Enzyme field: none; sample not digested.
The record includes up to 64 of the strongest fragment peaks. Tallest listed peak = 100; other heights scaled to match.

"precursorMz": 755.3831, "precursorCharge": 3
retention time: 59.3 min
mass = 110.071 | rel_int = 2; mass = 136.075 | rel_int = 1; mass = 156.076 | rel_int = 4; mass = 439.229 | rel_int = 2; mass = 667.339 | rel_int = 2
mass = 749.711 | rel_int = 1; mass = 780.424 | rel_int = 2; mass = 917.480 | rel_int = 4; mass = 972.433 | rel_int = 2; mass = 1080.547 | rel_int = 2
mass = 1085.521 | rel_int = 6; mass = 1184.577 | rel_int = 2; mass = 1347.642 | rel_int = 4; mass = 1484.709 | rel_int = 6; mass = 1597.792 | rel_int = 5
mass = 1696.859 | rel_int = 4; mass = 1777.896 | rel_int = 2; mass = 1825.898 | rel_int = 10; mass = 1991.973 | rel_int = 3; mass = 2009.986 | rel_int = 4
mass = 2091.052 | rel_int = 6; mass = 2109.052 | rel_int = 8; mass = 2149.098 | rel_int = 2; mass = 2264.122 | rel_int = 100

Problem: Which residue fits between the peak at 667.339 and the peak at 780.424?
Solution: Spacing 113.085 -> leucine or isoleucine (L/I), residue mass 113.084.

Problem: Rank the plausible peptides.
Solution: DADRESNALLVYHIVEPSVH
Confidence in the match: very high, 99%
Close rivals: none close

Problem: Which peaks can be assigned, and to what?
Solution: prec = 2264.122, b16 = 1825.898, b19 = 2109.052, b19-H2O = 2091.052, b13 = 1484.709, b10 = 1085.521, b14 = 1597.792, y1 = 156.076, b18 = 2009.986, y8 = 917.480, b12 = 1347.642, b15 = 1696.859, b18-H2O = 1991.973, y7 = 780.424, y9 = 1080.547, y19 = 2149.098, y6 = 667.339, y4 = 439.229, b9 = 972.433, b11 = 1184.577, imm H = 110.071, prec-NH3+++ = 749.711, imm Y = 136.075

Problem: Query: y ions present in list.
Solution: y1, y4, y6, y7, y8, y9 and y19.

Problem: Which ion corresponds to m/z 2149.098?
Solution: At m/z 2149.098 the ion is y19, which denotes the last 19 residues (ADRESNALLVYHIVEPSVH), charge 1+.

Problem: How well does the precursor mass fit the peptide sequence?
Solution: Error +1.8 ppm vs. calculated m/z 755.3817.